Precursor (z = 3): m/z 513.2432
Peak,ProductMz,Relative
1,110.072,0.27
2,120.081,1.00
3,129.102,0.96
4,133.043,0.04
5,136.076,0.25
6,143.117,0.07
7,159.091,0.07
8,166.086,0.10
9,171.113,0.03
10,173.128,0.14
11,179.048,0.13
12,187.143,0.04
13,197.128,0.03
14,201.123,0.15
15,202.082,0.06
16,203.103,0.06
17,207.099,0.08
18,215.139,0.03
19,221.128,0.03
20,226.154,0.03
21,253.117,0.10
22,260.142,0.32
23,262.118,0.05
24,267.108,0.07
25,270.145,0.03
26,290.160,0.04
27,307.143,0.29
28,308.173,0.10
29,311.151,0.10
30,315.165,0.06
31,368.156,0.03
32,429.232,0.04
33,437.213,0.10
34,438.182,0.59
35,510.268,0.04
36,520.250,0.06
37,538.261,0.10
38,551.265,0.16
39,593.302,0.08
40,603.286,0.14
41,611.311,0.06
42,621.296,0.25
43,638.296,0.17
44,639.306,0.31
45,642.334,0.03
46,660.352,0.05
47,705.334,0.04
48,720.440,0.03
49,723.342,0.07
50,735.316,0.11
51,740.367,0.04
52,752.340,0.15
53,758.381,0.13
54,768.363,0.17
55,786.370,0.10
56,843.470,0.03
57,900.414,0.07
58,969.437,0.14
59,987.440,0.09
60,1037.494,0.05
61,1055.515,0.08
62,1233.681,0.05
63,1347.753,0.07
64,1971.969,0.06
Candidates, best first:
1. GIHETTFNSIMKC(cam) - 99%
Elemental formula: C65H104N18O21S2
Precursor mass error: +0.8 ppm
Intensity explained: 69%
Backbone bonds with an ion: 11 of 12
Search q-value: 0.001
Order not fixed by the main ion series: G1-I2
Annotated peaks: immonium F 120.081; y3 438.182; MK internal 260.142; b6 639.306; y2 307.143; immonium H 110.072; b6-18 621.296; y5 638.296; b7-18 768.363; y4 551.265; y6 752.340; SI internal 201.123; SI-28 internal 173.128; b9-18 969.437; a7 758.381; y1 179.048; y6-17 735.316; b4 437.213; b7 786.370; b5 538.261; b3 308.173; b6-18^2 311.151; b9 987.440; a2 143.117; HE internal 267.108; b8 900.414; b5-18 520.250; TT internal 203.103; NSI internal 315.165; NS internal 202.082; a6 611.311; FN internal 262.118; immonium C(cam) 133.043; a5 510.268; b3-18 290.160; b2 171.113; y6-17^2 368.156

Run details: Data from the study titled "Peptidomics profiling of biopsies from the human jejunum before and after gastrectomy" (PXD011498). The sample was obtained from Homo sapiens. Experimental condition: material: jejunum biopsy tissue; extract: peptides, guanidine HCl homogenate, acetonitrile precipitation, HLB solid phase extraction, reduced and alkylated. The samples were not digested with a protease. The mass spectrometer used for acquisition was Q Exactive.